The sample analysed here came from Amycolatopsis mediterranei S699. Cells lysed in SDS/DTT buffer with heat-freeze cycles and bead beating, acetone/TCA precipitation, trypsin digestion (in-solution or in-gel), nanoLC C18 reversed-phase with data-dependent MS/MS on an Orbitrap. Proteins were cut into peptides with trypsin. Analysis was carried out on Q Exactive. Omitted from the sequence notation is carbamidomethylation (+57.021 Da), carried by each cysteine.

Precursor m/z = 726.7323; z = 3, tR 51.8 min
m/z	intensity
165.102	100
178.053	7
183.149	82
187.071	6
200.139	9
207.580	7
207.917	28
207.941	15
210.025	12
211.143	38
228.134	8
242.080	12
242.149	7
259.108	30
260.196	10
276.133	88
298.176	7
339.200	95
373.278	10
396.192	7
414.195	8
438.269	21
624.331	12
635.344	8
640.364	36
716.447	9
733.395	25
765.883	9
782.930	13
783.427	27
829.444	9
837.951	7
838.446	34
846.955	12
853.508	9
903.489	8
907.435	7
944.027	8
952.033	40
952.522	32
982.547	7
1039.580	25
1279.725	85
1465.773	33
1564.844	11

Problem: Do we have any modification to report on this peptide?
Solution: No modification to report.

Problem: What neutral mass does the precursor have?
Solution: Neutral mass = 3 × (m/z − 1.00728) = 2177.175 Da.

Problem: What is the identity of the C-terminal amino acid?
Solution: K = lysine.

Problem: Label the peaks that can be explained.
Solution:
183.149	internal-PI-CO
187.071	internal-GE
200.139	internal-QV-CO
211.143	internal-PI
228.134	internal-QV
242.149	internal-IQ
259.108	b2-NH3
260.196	y2
276.133	b2
298.176	internal-PSL
339.200	internal-QPI
373.278	y3
414.195	internal-QVGE
438.269	internal-PIQV
624.331	internal-PIQVGE
640.364	y11 2+
716.447	y6
733.395	y13 2+
782.930	y14 2+
837.951	y15-H2O 2+
838.446	y15-NH3 2+
846.955	y15 2+
853.508	y7
903.489	y16 2+
952.033	y17 2+
982.547	y8
1279.725	y11
1465.773	y13
1564.844	y14

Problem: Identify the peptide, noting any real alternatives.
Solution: FQPIQVGEPSLEHTIEILK, probability 0.99

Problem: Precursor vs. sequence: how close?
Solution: We calculate m/z 726.7317, so the error is +0.8 ppm.

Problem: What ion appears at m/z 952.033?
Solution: You are looking at y17 2+ at m/z 952.033, which corresponds to the last 17 residues (PIQVGEPSLEHTIEILK), charge 2+.

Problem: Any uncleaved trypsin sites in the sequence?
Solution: None present.